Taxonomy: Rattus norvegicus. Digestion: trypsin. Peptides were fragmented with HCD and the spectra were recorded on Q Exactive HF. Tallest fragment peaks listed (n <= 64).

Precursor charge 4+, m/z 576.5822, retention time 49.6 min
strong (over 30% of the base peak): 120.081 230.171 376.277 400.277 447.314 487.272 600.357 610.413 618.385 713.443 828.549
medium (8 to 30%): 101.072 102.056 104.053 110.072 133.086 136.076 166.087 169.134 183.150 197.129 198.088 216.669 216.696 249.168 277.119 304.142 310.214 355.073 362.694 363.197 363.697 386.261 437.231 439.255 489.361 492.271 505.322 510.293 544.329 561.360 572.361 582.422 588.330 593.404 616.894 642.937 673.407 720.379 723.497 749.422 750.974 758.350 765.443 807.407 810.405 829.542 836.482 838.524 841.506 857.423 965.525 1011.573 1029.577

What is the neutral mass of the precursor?
2302.300 Da. Working: subtract the proton mass 1.00728 from the m/z, then multiply by 4.

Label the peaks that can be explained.
F immonium (120.08), y1 (376.28), b3 (600.36), y4 (618.39), cleaved tag (230.17), b2 (487.27), b4 (713.44), y2 (447.31), internal PV (197.13), Q immonium (101.07), internal PV-CO (169.13), y5 (765.44), y3 (561.36), b5 (841.51), y6 (836.48), internal PVLE (439.26), E immonium (102.06), b7 (1029.58), y7 (965.53), internal PVLEA (510.29), internal PVL (310.21), a3 (572.36), b7-H2O (1011.57), y3-NH3 (544.33)

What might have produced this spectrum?
(tmt)-EQLLQSTPVLEAFGNAK(tmt), 99%

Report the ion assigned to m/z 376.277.
m/z 376.277 corresponds to y1, i.e. the last residue (K), charge 1+.

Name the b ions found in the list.
b2, b3, b4, b5 and b7.

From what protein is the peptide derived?
Unconventional myosin-Ib (Myo1b, Q05096), residues 140 to 156.

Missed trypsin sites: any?
There are none.